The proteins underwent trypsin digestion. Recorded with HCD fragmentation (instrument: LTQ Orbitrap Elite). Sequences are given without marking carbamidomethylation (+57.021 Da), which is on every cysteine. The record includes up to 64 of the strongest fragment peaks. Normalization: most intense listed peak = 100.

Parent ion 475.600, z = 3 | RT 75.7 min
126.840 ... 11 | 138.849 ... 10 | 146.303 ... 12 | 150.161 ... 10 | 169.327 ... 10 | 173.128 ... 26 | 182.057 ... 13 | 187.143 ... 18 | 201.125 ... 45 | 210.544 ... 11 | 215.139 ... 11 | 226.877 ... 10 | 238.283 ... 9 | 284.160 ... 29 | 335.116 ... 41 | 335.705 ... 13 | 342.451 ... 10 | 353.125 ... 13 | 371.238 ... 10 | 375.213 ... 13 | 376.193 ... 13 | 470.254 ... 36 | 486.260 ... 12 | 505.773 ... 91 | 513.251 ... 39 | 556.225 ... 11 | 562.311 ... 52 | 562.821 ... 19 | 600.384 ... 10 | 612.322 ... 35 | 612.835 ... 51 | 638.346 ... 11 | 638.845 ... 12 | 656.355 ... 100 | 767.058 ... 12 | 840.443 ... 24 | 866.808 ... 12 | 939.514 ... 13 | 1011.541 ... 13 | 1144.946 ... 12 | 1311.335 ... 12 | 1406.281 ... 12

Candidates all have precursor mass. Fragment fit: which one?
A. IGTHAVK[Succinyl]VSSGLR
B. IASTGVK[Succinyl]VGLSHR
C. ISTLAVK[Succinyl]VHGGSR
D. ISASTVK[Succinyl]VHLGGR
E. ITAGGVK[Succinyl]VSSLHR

The answer is C. Tally of matched b and y ions: 1 for A, 1 for B, 11 for C, 3 for D and 2 for E.

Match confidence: high
Fragment annotation: y12²⁺ = 656.355, y9²⁺ = 505.773, y10²⁺ = 562.311, y11²⁺ = 612.835, b2 = 201.125, y5 = 513.251, y8²⁺ = 470.254, y6 = 612.322, b3-H2O = 284.160, a2 = 173.128, y7 = 840.443, internal TL-CO = 187.143, y8 = 939.514, y4 = 376.193, y10³⁺ = 375.213, internal TL = 215.139